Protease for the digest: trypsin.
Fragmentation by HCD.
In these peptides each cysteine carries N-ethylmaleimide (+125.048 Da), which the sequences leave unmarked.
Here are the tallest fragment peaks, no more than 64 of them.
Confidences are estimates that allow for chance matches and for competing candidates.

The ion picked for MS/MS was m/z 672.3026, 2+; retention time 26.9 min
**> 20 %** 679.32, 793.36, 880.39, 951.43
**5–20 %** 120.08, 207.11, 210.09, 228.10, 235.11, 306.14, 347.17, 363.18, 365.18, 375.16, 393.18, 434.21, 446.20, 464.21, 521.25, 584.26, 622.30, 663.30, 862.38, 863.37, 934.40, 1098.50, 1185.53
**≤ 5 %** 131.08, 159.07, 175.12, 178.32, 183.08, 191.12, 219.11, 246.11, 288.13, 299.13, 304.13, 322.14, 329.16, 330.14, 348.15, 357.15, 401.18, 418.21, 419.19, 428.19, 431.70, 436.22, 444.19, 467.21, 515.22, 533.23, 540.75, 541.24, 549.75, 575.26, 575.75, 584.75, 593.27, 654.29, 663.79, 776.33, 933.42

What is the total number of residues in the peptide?
A total of 14 residues.

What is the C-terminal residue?
The residue is arginine (R).

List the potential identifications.
ASSFASNGTSAGMR (confident, 99%)

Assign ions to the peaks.
  120.08 imm. F
  131.08 a2
  159.07 b2
  175.12 y1
  191.12 int(FA-CO)
  207.11 int(SF-CO)
  219.11 int(FA)
  228.10 b3-H2O
  235.11 int(SF)
  246.11 b3
  288.13 int(SFA-H2O)
  304.13 int(SSF-H2O)
  306.14 int(SFA)
  322.14 int(SSF)
  330.14 int(ASNG)
  363.18 y3
  365.18 a4
  375.16 b4-H2O
  393.18 b4
  431.70 y9-H2O^2
  434.21 y4
  436.22 a5
  446.20 b5-H2O
  464.21 b5
  467.21 y10-H2O^2
  521.25 y5
  533.23 b6-H2O
  540.75 y11-H2O^2
  541.24 y11-NH3^2
  549.75 y11^2
  584.26 y12-H2O^2
  584.75 y12-NH3^2
  593.27 y12^2
  622.30 y6
  663.30 parent-H2O^2
  663.79 parent-NH3^2
  679.32 y7
  776.33 y8-NH3
  793.36 y8
  862.38 y9-H2O
  863.37 y9-NH3
  880.39 y9
  933.42 y10-H2O
  934.40 y10-NH3
  951.43 y10
  1098.50 y11
  1185.53 y12